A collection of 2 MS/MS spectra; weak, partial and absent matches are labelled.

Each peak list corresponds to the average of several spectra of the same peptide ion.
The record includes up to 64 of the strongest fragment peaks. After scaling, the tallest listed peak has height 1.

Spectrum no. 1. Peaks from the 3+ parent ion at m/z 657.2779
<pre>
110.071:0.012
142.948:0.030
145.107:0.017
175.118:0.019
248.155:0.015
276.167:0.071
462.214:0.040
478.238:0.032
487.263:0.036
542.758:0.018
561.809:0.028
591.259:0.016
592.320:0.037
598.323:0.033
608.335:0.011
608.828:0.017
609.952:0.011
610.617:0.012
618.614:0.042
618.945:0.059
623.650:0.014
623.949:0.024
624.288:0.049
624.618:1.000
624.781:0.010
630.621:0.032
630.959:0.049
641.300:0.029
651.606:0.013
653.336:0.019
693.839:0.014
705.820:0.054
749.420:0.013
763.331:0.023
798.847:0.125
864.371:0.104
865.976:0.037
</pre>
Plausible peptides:
1) (+144.10)-MADEAGS(+79.97)EAHREGETR	likely, 80%
2) (+144.10)-MADEAGSEAHREGET(+79.97)R	unlikely, 15%
Protein: Fibrinogen alpha chain (Fga, E9PV24)
Peaks accounted for (best match):
175.118  y1
276.167  y2
478.238  y8^2+
542.758  y9^2+
462.214  b3
591.259  b4
763.331  y14-98^2+
641.300  b11-98^2+
705.820  b12-98^2+
798.847  b14-98^2+
248.155  a1
624.618  prec-98^3+
651.606  prec-17^3+
110.071  Imm-H
145.107  tag ion

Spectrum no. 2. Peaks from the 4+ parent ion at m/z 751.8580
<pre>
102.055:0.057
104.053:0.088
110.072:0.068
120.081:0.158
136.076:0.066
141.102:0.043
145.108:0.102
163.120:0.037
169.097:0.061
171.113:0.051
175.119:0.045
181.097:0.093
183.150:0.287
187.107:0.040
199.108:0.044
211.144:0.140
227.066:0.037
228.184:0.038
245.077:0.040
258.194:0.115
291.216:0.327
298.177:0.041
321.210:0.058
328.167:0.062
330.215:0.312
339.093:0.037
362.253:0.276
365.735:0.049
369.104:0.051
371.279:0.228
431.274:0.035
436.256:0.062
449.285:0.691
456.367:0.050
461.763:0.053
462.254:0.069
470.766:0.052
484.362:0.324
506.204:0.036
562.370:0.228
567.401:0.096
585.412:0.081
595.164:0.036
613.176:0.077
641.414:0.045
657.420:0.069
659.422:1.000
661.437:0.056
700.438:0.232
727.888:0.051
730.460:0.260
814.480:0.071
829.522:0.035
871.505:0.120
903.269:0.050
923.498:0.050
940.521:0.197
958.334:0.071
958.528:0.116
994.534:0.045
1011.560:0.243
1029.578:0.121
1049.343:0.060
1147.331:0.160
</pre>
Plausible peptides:
1) (+144.10)-LILTDNGSAPTFC(+57.02)S(+79.97)DDEDVAPLSAK(+144.10)	likely, 65%
2) (+144.10)-LILTDNGSAPT(+79.97)FC(+57.02)SDDEDVAPLSAK(+144.10)	unlikely, 30%
Protein: Protein FAM193A (Fam193a, Q8CGI1)
Peaks accounted for (best match):
291.216  y1
362.253  y2
449.285  y3
562.370  y4
659.422  y5
330.215  y5^2+
730.460  y6
365.735  y6^2+
829.522  y7
258.194  b1
371.279  b2
484.362  b3
585.412  b4
700.438  b5
814.480  b6
871.505  b7
958.528  b8
1029.578  b9
431.274  y3-18
641.414  y5-18
321.210  y5-18^2+
567.401  b4-18
940.521  b8-18
1011.560  b9-18
456.367  a3
141.102  int(AP-28)
169.097  int(AP)
171.113  int(VA)
181.097  int(PT-18)
183.150  int(PL-28)
199.108  int(PT)
211.144  int(PL)
227.066  int(DE-18)
245.077  int(DE)
298.177  int(PLS)
506.204  int(PTFC(+57.02))
102.055  Imm-E
120.081  Imm-F
145.108  tag ion

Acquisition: Sampled organism(s): Mus musculus. Fragmentation method: HCD.